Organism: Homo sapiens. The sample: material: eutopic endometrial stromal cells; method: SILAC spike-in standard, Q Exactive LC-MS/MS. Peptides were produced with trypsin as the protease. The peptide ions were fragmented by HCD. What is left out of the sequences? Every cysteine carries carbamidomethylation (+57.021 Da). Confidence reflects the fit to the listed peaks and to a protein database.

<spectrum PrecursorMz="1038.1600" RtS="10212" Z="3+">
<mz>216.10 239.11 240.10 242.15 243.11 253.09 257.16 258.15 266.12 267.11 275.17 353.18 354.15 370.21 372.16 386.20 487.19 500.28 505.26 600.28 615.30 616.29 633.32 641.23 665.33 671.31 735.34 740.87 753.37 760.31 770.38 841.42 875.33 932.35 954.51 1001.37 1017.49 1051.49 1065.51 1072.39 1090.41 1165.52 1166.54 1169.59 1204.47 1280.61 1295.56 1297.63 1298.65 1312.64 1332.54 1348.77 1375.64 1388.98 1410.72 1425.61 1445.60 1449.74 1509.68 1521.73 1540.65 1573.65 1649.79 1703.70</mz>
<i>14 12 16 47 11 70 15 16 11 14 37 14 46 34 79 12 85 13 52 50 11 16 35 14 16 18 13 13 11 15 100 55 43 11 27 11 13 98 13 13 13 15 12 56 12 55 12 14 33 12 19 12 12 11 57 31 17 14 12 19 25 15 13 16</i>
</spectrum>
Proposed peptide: AYHDLCDGSANQLQQLQSQLAHQTEQK with an M+1 precursor (prob. 90%)
PTMs: only the fixed ones
Formula: C129H203N41O47S
Intensity explained: 69%
Cleavages seen: 20 of 26
From protein: Microtubule-actin cross-linking factor 1, isoforms 1/2/3/4/5 (MACF1, Q9UPN3)
Organism: Homo sapiens
Precursor neutral mass: 3111.458 Da (M+1 peak)
What each peak is: {"275.17": "y2", "505.26": "y4", "633.32": "y5", "770.38": "y6", "841.42": "y7", "954.51": "y8", "1169.59": "y10", "1297.63": "y11", "1410.72": "y12", "372.16": "b3", "487.19": "b4", "600.28": "b5", "760.31": "b6", "875.33": "b7", "932.35": "b8", "1090.41": "b10", "1204.47": "b11", "1332.54": "b12", "1445.60": "b13", "1573.65": "b14", "257.16": "y2-H2O", "258.15": "y2-NH3", "386.20": "y3-H2O", "615.30": "y5-H2O", "616.29": "y5-NH3", "1280.61": "y11-NH3", "1649.79": "y14-NH3", "354.15": "b3-H2O", "1001.37": "b9-H2O", "216.10": "internal-QS", "242.15": "internal-QL", "243.11": "internal-NQ", "253.09": "internal-HD", "266.12": "internal-HQ", "370.21": "internal-QLQ"}